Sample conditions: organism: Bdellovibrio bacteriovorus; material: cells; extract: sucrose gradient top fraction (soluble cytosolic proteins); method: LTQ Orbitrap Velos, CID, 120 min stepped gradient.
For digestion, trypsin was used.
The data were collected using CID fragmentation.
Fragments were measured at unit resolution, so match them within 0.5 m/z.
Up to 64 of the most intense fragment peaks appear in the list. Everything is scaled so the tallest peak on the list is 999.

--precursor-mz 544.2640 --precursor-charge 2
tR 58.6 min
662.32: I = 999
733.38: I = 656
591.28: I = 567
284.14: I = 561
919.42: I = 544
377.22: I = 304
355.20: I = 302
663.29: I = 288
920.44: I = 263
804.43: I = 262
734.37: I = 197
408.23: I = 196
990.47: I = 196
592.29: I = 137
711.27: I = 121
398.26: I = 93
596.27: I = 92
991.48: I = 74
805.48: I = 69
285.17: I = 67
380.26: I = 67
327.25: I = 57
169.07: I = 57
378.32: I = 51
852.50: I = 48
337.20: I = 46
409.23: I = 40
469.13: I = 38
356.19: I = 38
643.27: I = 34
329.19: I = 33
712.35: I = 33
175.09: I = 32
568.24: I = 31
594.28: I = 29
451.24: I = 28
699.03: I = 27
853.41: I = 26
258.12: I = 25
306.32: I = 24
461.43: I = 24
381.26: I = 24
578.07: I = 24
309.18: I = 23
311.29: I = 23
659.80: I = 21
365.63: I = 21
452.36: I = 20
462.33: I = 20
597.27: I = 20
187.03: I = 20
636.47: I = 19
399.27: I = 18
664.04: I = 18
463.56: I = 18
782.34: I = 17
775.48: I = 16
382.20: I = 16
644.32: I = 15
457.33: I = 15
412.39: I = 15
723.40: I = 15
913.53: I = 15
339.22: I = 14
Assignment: PADAAAVDAMR
Conf.: confident
Modified residues: none | Theoretical neutral mass: 1086.5128 Da | Precursor mass error: +0.6 ppm | Share of listed intensity explained: 88% | Protein match: Fructose-1,6-bisphosphatase (B9G79_09485, A0A1Z3N8K7) | Location: 31-41 | Species: Bdellovibrio bacteriovorus | Measured neutral mass: 1086.513 Da | Residues the ladder does not order: none
Assignments:
169.07	b2
175.09	y1
284.14	b3
327.25	a4
337.20	b4-H2O
355.20	b4
356.19	b4 M+1
377.22	y3
378.32	y3 M+1
398.26	a5
408.23	b5-H2O
409.23	b5-H2O M+1
591.28	y5
592.29	y5 M+1
596.27	b7
597.27	b7 M+1
662.32	y6
663.29	y6 M+1
711.27	b8
712.35	b8 M+1
733.38	y7
734.37	y7 M+1
782.34	b9
804.43	y8
805.48	y8 M+1
919.42	y9
920.44	y9 M+1
990.47	y10
991.48	y10 M+1